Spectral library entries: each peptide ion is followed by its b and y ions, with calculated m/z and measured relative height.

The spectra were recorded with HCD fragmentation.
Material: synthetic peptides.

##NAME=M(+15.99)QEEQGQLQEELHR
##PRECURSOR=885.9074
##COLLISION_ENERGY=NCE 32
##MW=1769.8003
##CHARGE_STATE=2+
|| m/z || интенсивность || отнесение ||
|| 175.119 || 43 || y1 ||
|| 276.101 || 58 || b2 ||
|| 312.178 || 31 || y2 ||
|| 405.144 || 40 || b3 ||
|| 425.262 || 33 || y3 ||
|| 534.186 || 23 || b4 ||
|| 554.305 || 27 || y4 ||
|| 555.289 || 7 || y9^2+ ||
|| 662.245 || 9 || b5 ||
|| 683.347 || 33 || y5 ||
|| 719.266 || 9 || b6 ||
|| 748.360 || 7 || y12^2+ ||
|| 811.406 || 46 || y6 ||
|| 812.390 || 13 || y13^2+ ||
|| 924.490 || 50 || y7 ||
|| 960.409 || 8 || b8 ||
|| 1052.548 || 24 || y8 ||
|| 1109.570 || 100 || y9 ||
|| 1237.628 || 41 || y10 ||
|| 1366.671 || 42 || y11 ||
|| 1495.714 || 36 || y12 ||

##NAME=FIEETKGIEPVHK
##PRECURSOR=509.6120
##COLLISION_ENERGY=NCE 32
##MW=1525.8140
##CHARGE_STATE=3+
|| m/z || интенсивность || отнесение ||
|| 147.113 || 18 || y1 ||
|| 240.650 || 2 || y4^2+ ||
|| 261.160 || 26 || b2 ||
|| 284.172 || 35 || y2 ||
|| 383.240 || 2 || y3 ||
|| 390.202 || 3 || b3 ||
|| 454.272 || 10 || y8^2+ ||
|| 480.293 || 37 || y4 ||
|| 504.795 || 24 || y9^2+ ||
|| 569.317 || 16 || y10^2+ ||
|| 609.336 || 13 || y5 ||
|| 622.332 || 3 || b11^2+ ||
|| 633.838 || 100 || y11^2+ ||
|| 690.380 || 36 || y12^2+ ||
|| 722.420 || 6 || y6 ||
|| 779.441 || 64 || y7 ||
|| 805.409 || 2 || b7 ||
|| 907.536 || 11 || y8 ||
|| 1008.584 || 8 || y9 ||
|| 1137.626 || 2 || y10 ||

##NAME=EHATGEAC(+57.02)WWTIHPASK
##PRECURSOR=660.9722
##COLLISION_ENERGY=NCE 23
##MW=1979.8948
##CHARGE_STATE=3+
|| m/z || интенсивность || отнесение ||
|| 147.113 || 2 || y1 ||
|| 234.145 || 2 || y2 ||
|| 267.109 || 32 || b2 ||
|| 338.146 || 12 || b3 ||
|| 348.651 || 2 || b7^2+ ||
|| 377.216 || 8 || y7^2+ ||
|| 402.235 || 38 || y4 ||
|| 428.666 || 2 || b8^2+ ||
|| 439.194 || 3 || b4 ||
|| 470.256 || 14 || y8^2+ ||
|| 521.706 || 3 || b9^2+ ||
|| 539.294 || 24 || y5 ||
|| 563.296 || 14 || y9^2+ ||
|| 614.746 || 10 || b10^2+ ||
|| 625.258 || 4 || b6 ||
|| 643.311 || 10 || y10^2+ ||
|| 652.378 || 21 || y6 ||
|| 665.269 || 6 || b11^2+ ||
|| 678.830 || 8 || y11^2+ ||
|| 696.295 || 12 || b7 ||
|| 753.425 || 51 || y7 ||
|| 771.862 || 17 || y13^2+ ||
|| 790.341 || 20 || b13^2+ ||
|| 822.385 || 38 || y14^2+ ||
|| 856.325 || 25 || b8 ||
|| 857.904 || 100 || y15^2+ ||
|| 874.386 || 3 || b15^2+ ||
|| 917.902 || 4 || b16^2+ ||
|| 939.505 || 34 || y8 ||
|| 1042.405 || 23 || b9 ||
|| 1125.584 || 10 || y9 ||

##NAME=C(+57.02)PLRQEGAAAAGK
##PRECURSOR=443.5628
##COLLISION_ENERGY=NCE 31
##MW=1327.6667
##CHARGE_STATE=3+
|| m/z || интенсивность || отнесение ||
|| 147.113 || 24 || y1 ||
|| 204.134 || 37 || y2 ||
|| 209.126 || 3 || y5^2+ ||
|| 258.091 || 3 || b2 ||
|| 264.142 || 5 || b4^2+ ||
|| 275.171 || 31 || y3 ||
|| 328.171 || 4 || b5^2+ ||
|| 346.208 || 25 || y4 ||
|| 371.175 || 6 || b3 ||
|| 392.692 || 8 || b6^2+ ||
|| 417.246 || 29 || y5 ||
|| 421.203 || 11 || b7^2+ ||
|| 456.721 || 15 || b8^2+ ||
|| 479.757 || 28 || y10^2+ ||
|| 488.283 || 10 || y6 ||
|| 492.240 || 16 || b9^2+ ||
|| 527.276 || 14 || b4 ||
|| 536.299 || 60 || y11^2+ ||
|| 545.304 || 26 || y7 ||
|| 584.825 || 100 || y12^2+ ||
|| 591.788 || 3 || b12^2+ ||
|| 655.334 || 5 || b5 ||
|| 674.347 || 5 || y8 ||
|| 784.377 || 3 || b6 ||
|| 802.405 || 2 || y9 ||
|| 841.398 || 3 || b7 ||
|| 912.436 || 5 || b8 ||
|| 983.473 || 3 || b9 ||
|| 1054.510 || 2 || b10 ||

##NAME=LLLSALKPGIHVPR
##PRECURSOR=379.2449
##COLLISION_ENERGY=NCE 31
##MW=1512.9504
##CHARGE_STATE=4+
|| m/z || интенсивность || отнесение ||
|| 175.119 || 4 || y1 ||
|| 227.175 || 9 || b2 ||
|| 254.653 || 6 || y4^2+ ||
|| 272.172 || 16 || y2 ||
|| 311.195 || 1 || y5^2+ ||
|| 339.550 || 1 || y9^3+ ||
|| 339.706 || 2 || y6^2+ ||
|| 363.229 || 2 || y10^3+ ||
|| 371.240 || 10 || y3 ||
|| 388.232 || 23 || y7^2+ ||
|| 392.240 || 6 || y11^3+ ||
|| 429.935 || 2 || y12^3+ ||
|| 452.280 || 14 || y8^2+ ||
|| 498.329 || 1 || b5 ||
|| 508.299 || 10 || y4 ||
|| 508.822 || 4 || y9^2+ ||
|| 544.340 || 5 || y10^2+ ||
|| 587.856 || 18 || y11^2+ ||
|| 621.383 || 2 || y5 ||
|| 644.398 || 3 || y12^2+ ||
|| 678.405 || 7 || y6 ||
|| 775.457 || 100 || y7 ||
|| 903.552 || 6 || y8 ||
|| 1016.636 || 1 || y9 ||

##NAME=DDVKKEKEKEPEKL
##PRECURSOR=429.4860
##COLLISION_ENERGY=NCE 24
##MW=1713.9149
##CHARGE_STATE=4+
|| m/z || интенсивность || отнесение ||
|| 132.102 || 8 || y1 ||
|| 231.061 || 25 || b2 ||
|| 243.650 || 33 || y4^2+ ||
|| 260.197 || 7 || y2 ||
|| 293.663 || 2 || b5^2+ ||
|| 308.171 || 2 || y5^2+ ||
|| 334.194 || 2 || y8^3+ ||
|| 358.185 || 4 || b6^2+ ||
|| 372.219 || 13 || y6^2+ ||
|| 377.208 || 4 || y9^3+ ||
|| 389.239 || 3 || y3 ||
|| 410.551 || 87 || b10^3+ ||
|| 419.906 || 5 || y10^3+ ||
|| 422.232 || 5 || b7^2+ ||
|| 436.740 || 3 || y7^2+ ||
|| 442.902 || 3 || b11^3+ ||
|| 462.605 || 20 || y11^3+ ||
|| 485.916 || 3 || b12^3+ ||
|| 486.292 || 38 || y4 ||
|| 495.628 || 100 || y12^3+ ||
|| 500.787 || 6 || y8^2+ ||
|| 528.614 || 33 || b13^3+ ||
|| 533.970 || 44 || y13^3+ ||
|| 550.801 || 14 || b9^2+ ||
|| 565.309 || 5 || y9^2+ ||
|| 615.322 || 19 || b10^2+ ||
|| 615.335 || 19 || y5 ||
|| 629.356 || 6 || y10^2+ ||
|| 728.370 || 3 || b12^2+ ||

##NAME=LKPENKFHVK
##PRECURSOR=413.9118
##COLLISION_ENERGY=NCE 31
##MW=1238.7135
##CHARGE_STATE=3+
|| m/z || интенсивность || отнесение ||
|| 147.113 || 28 || y1 ||
|| 242.186 || 6 || b2 ||
|| 246.181 || 8 || y2 ||
|| 383.240 || 5 || y3 ||
|| 386.727 || 4 || y6^2+ ||
|| 499.775 || 100 || y8^2+ ||
|| 530.309 || 7 || y4 ||
|| 563.822 || 13 || y9^2+ ||
|| 772.446 || 14 || y6 ||
|| 901.489 || 10 || y7 ||

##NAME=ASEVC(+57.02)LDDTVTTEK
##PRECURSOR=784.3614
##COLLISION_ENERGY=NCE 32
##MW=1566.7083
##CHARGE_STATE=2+
|| m/z || интенсивность || отнесение ||
|| 147.113 || 8 || y1 ||
|| 159.076 || 21 || b2 ||
|| 276.155 || 10 || y2 ||
|| 288.119 || 67 || b3 ||
|| 377.203 || 24 || y3 ||
|| 387.187 || 20 || b4 ||
|| 478.251 || 55 || y4 ||
|| 547.218 || 5 || b5 ||
|| 577.319 || 15 || y5 ||
|| 591.271 || 11 || y10^2+ ||
|| 640.806 || 2 || y11^2+ ||
|| 660.302 || 2 || b6 ||
|| 678.367 || 21 || y6 ||
|| 793.394 || 25 || y7 ||
|| 908.421 || 69 || y8 ||
|| 991.404 || 1 || b9 ||
|| 1021.505 || 64 || y9 ||
|| 1181.535 || 100 || y10 ||
|| 1280.604 || 23 || y11 ||
|| 1409.646 || 3 || y12 ||
|| 1496.678 || 1 || y13 ||

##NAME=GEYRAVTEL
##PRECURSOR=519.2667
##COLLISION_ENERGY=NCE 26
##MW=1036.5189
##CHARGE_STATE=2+
|| m/z || интенсивность || отнесение ||
|| 132.102 || 47 || y1 ||
|| 187.071 || 12 || b2 ||
|| 261.145 || 8 || y2 ||
|| 338.674 || 2 || b6^2+ ||
|| 362.192 || 9 || y3 ||
|| 389.198 || 8 || b7^2+ ||
|| 453.719 || 8 || b8^2+ ||
|| 506.236 || 7 || b4 ||
|| 577.273 || 6 || b5 ||
|| 676.341 || 64 || b6 ||
|| 688.399 || 4 || y6 ||
|| 777.389 || 58 || b7 ||
|| 851.462 || 16 || y7 ||
|| 906.432 || 100 || b8 ||

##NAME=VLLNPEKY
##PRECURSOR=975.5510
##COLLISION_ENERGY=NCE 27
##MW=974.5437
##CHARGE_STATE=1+
|| m/z || интенсивность || отнесение ||
|| 213.160 || 13 || b2 ||
|| 310.176 || 21 || y2 ||
|| 326.244 || 8 || b3 ||
|| 439.219 || 3 || y3 ||
|| 440.287 || 14 || b4 ||
|| 536.271 || 100 || y4 ||
|| 537.340 || 3 || b5 ||
|| 650.314 || 27 || y5 ||
|| 666.382 || 9 || b6 ||
|| 763.398 || 15 || y6 ||
|| 794.477 || 11 || b7 ||
|| 876.483 || 5 || y7 ||

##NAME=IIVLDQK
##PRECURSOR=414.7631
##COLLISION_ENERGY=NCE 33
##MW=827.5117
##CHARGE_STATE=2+
|| m/z || интенсивность || отнесение ||
|| 147.113 || 64 || y1 ||
|| 227.175 || 28 || b2 ||
|| 275.171 || 26 || y2 ||
|| 390.198 || 44 || y3 ||
|| 503.282 || 41 || y4 ||
|| 602.351 || 100 || y5 ||
|| 715.435 || 25 || y6 ||

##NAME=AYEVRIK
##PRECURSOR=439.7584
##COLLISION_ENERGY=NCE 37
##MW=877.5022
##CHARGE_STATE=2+
|| m/z || интенсивность || отнесение ||
|| 147.113 || 4 || y1 ||
|| 235.108 || 13 || b2 ||
|| 260.197 || 4 || y2 ||
|| 322.708 || 1 || y5^2+ ||
|| 364.150 || 2 || b3 ||
|| 404.240 || 5 || y6^2+ ||
|| 416.298 || 10 || y3 ||
|| 515.366 || 60 || y4 ||
|| 619.320 || 5 || b5 ||
|| 644.409 || 100 || y5 ||
|| 807.472 || 20 || y6 ||